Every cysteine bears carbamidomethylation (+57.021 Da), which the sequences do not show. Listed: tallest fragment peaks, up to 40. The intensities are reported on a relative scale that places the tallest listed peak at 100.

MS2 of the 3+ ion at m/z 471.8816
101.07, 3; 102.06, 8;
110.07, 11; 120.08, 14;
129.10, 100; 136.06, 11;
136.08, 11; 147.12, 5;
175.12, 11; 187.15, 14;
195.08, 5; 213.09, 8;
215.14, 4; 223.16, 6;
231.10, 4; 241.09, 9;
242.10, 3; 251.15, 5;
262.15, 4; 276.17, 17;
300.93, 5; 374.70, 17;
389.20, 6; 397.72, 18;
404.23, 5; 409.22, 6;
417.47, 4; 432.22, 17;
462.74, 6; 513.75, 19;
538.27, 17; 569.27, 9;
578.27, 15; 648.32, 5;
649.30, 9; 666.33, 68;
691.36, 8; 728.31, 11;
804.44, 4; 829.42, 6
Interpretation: EEEYDCVGTRR
Estimated confidence: 99%
Chemical formula: C56H88N18O23S; Monoisotopic mass: 1412.5990 Da; Explained intensity: 24%; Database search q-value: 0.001; Protein match: Glycosyltransferase family 2 protein (RAK27_08990, A0AAW9JZ54); Location: 116-126; Protein's organism: Carnobacterium maltaromaticum; Observed mass: 1412.623 Da
Labelled peaks: 102.06 is a1 | 136.08 is imm. Y | 175.12 is y1 | 231.10 is a2 | 241.09 is b2-18 | 374.70 is y6^2 | 432.22 is y7^2 | 513.75 is y8^2 | 569.27 is y9-18^2 | 578.27 is y9^2

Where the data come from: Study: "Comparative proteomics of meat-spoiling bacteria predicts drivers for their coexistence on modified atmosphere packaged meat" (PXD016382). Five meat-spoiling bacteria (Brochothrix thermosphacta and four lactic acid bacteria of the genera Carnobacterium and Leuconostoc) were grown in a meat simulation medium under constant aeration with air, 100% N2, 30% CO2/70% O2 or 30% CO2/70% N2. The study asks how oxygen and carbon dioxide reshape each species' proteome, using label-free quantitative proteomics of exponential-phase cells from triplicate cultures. Conditions of this sample: material: bacterial cells; medium: meat simulation medium; time: exponential growth phase. The digesting enzyme was trypsin. The fragmentation method was HCD, and the measurements were made on Q Exactive HF-X.